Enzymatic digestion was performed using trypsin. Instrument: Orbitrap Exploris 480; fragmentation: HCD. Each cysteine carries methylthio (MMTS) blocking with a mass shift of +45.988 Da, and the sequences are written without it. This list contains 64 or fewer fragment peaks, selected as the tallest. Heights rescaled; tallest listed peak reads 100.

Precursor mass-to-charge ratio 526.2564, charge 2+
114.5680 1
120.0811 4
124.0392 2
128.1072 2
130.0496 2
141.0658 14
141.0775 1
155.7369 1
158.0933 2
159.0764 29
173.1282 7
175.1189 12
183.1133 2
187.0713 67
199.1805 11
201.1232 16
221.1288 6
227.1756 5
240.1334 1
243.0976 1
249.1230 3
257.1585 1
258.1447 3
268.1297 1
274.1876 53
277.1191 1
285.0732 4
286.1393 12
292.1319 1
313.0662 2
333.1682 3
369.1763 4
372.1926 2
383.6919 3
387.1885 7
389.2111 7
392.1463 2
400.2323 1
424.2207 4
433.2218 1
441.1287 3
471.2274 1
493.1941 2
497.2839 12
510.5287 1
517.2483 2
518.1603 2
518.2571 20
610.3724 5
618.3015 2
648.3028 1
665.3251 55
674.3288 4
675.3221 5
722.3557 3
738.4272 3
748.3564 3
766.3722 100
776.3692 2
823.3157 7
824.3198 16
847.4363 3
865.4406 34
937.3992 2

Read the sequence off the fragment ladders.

The precursor ion (m/z 526.2564, charge 2+) has a neutral mass of 1050.498 Da.

The y ions, taken from the C-terminus, build up from water plus a proton (19.018):
y1 175.1189: +156.1011 = R
y2 274.1876: +99.0687 = V
y3 389.2111: +115.0235 = D
y4 518.2571: +129.0460 = E
y5 665.3251: +147.0680 = F
y6 766.3722: +101.0471 = T
y7 865.4406: +99.0684 = V
MH+ - last y ion: 186.06 = maybe W, or A + D, or E + G; order not shown

b-ion series, N-terminus onward, starting at 1.007 (a proton):
b 187.0713: +186.0640 = maybe W, or A + D, or E + G; order not shown
b 286.1393: +99.0680 = V
b 387.1885: +101.0492 = T

From these steps alone: [186.0640]VTFEDVR.

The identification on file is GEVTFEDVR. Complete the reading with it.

186.0640 Da is GE, whose residues add up to 186.064.
Its calculated mass is 1050.498 Da, and the precursor gives 1050.498.

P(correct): 99%
Peak assignments: 175.1189 (y1) | 274.1876 (y2) | 389.2111 (y3) | 518.2571 (y4) | 665.3251 (y5) | 333.1682 (y5++) | 766.3722 (y6) | 383.6919 (y6++) | 865.4406 (y7) | 433.2218 (y7++) | 187.0713 (b2) | 286.1393 (b3) | 387.1885 (b4) | 158.0933 (y1-NH3) | 257.1585 (y2-NH3) | 648.3028 (y5-NH3) | 748.3564 (y6-H2O) | 847.4363 (y7-H2O) | 424.2207 (y7-H2O++) | 268.1297 (b3-H2O) | 369.1763 (b4-H2O) | 159.0764 (a2) | 258.1447 (a3) | 517.2483 (p-H2O++) | 173.1282 (VT-CO internal) | 183.1133 (VT-H2O internal) | 201.1232 (VT internal) | 221.1288 (TF-CO internal) | 249.1230 (TF internal) | 277.1191 (FE internal) | 392.1463 (FED internal) | 493.1941 (TFED internal) | 120.0811 (F immonium)